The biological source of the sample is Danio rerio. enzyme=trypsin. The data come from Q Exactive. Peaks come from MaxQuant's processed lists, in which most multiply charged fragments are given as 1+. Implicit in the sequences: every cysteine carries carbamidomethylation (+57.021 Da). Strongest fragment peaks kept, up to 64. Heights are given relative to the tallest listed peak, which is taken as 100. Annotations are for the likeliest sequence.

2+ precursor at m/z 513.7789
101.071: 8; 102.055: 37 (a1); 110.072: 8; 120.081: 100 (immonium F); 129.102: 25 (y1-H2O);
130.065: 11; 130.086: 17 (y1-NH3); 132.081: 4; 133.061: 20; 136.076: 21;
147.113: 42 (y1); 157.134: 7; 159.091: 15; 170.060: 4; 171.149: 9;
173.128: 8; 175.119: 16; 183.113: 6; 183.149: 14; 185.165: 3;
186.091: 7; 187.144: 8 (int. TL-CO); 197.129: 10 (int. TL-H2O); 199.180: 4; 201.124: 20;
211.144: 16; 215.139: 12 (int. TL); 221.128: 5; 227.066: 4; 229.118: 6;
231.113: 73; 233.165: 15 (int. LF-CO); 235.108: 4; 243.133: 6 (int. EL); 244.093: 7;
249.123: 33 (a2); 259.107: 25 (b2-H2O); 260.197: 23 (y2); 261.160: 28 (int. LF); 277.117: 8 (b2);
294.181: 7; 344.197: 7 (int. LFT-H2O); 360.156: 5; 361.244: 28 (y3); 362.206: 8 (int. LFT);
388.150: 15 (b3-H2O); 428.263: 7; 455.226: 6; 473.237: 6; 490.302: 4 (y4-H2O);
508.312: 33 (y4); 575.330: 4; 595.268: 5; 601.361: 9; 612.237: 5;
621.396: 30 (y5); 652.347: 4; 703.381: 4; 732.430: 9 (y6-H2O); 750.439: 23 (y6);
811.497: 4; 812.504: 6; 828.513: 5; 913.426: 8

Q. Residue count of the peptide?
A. Residue count: 8.

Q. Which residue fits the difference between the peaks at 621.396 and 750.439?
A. That is a gap of 129.043, so it matches glutamate (E) (residue mass 129.043).

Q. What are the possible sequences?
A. EFELFTLK (very high)

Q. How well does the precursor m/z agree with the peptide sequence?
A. Calculated m/z: 513.7790; error: -0.1 ppm.

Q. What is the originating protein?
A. Beta-taxilin isoform X1 (txlnba, A0AC58I5Y7), residues 382 to 389 (shared; other genes: 1).

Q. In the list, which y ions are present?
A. y1, y2, y3, y4, y5 and y6.